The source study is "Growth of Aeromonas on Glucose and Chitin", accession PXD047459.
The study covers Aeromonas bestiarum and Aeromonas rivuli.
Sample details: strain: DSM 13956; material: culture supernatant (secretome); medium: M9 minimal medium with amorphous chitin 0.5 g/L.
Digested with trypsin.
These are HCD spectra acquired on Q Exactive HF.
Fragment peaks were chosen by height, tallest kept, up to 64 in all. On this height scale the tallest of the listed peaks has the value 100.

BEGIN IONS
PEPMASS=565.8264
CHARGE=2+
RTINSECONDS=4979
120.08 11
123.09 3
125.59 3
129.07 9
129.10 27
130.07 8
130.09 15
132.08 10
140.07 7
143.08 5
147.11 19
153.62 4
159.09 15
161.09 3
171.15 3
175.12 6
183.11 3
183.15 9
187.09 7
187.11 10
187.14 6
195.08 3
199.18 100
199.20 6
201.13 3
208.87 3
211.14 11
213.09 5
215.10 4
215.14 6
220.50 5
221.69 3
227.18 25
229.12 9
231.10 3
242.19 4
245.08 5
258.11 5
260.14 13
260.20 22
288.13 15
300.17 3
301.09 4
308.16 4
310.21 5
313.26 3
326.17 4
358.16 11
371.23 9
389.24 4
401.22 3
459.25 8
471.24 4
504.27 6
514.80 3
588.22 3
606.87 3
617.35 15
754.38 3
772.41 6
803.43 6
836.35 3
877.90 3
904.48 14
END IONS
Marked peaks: y1-H2O 129.10, y1-NH3 130.09, y1 147.11, immonium W 159.09, internal LT-CO 187.14, a2 199.18, internal LD-CO 201.13, internal LT 215.14, b2 227.18, internal LD 229.12, y2-H2O 242.19, internal DE 245.08, internal TW-CO 260.14, y2 260.20, internal TW 288.13, y5-H2O²⁺ 300.17, b3-H2O 310.21, internal LDE 358.16, y3-H2O 371.23, y3 389.24, internal LDEL 471.24, y4 504.27, y5 617.35, y6 803.43, y7 904.48
Ranked matches:
#1 LLTWLDELK | secure
Calculated monoisotopic mass: 1129.6383 Da; Mass error: -0.1 ppm; Explained intensity: 65%; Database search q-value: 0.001; Neutral mass: 1129.638 Da; Residues whose order the peaks leave open: none